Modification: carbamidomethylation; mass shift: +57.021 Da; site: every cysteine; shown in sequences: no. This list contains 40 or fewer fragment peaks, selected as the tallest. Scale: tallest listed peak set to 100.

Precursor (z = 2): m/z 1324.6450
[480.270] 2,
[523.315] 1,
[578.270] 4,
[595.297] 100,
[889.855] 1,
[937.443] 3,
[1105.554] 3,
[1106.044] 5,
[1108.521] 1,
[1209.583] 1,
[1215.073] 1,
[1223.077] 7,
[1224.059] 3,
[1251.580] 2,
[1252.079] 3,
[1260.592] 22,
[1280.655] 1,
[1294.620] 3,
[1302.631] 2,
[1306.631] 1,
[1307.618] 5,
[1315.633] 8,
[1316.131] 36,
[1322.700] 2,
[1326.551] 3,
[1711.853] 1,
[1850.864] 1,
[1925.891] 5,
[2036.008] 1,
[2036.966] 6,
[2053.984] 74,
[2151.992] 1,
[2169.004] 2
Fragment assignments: 937.443 [y8], 2053.984 [y17], 2169.004 [y18], 480.270 [b4], 595.297 [b5], 1711.853 [b14], 1223.077 [b20^2+], 1251.580 [b21^2+], 2036.966 [y17-NH3], 2151.992 [y18-NH3], 578.270 [b5-NH3], 1315.633 [prec-H2O^2+], 1316.131 [prec-NH3^2+], 1252.079 [b21^2+ isotope]
Rank 1: RVSHDPFAQQRPYENFQNTEGK, toss-up
Measured neutral mass: 2647.275 Da

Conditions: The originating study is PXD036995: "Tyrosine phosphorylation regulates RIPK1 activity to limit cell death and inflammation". This one is from Homo sapiens. Sample conditions: strain: HEK293T; material: cells; genotype: overexpression of Flag-tagged human RIPK1; treatment: anti-Flag pull-down of Flag-RIPK1; extract: anti-Flag immunoprecipitate, in-gel tryptic digest. The peptides result from digestion with trypsin. Mass spectrometer Orbitrap Fusion, fragmentation HCD.